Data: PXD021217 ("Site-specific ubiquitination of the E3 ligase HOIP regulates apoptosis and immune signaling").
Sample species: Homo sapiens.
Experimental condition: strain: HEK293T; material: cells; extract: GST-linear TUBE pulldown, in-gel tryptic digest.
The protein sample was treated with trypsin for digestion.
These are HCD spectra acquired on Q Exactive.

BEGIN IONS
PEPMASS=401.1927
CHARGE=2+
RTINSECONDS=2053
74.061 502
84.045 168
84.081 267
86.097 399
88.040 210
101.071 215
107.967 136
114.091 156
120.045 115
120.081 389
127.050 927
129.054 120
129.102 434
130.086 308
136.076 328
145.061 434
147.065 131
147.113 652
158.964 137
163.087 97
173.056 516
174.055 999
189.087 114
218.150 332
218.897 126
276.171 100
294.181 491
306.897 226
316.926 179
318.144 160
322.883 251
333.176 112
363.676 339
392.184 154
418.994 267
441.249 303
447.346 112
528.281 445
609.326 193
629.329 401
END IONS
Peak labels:
147.113 y1 +K
294.181 y2 +F
441.249 y3 +F
528.281 y4 +S
629.329 y5 +T
173.056 b2 +GD
129.102 y1-H2O
130.086 y1-NH3
276.171 y2-H2O
363.676 y6-H2O^2+
145.061 a2
392.184 precursor-H2O^2+
74.061 immonium T
84.081 immonium K-NH3
88.040 immonium D
120.081 immonium F
Matches:
- GDTSFFK, firm
PTMs: none | Theoretical neutral mass: 800.3705 Da | Intensity explained: 50% | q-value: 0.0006 | Protein match: TRPM8 channel-associated factor 1 (TCAF1, Q9Y4C2) | Residues: 188-194 | Organism: Homo sapiens | Measured neutral mass: 800.371 Da | Stretches of unproven order: G1-D2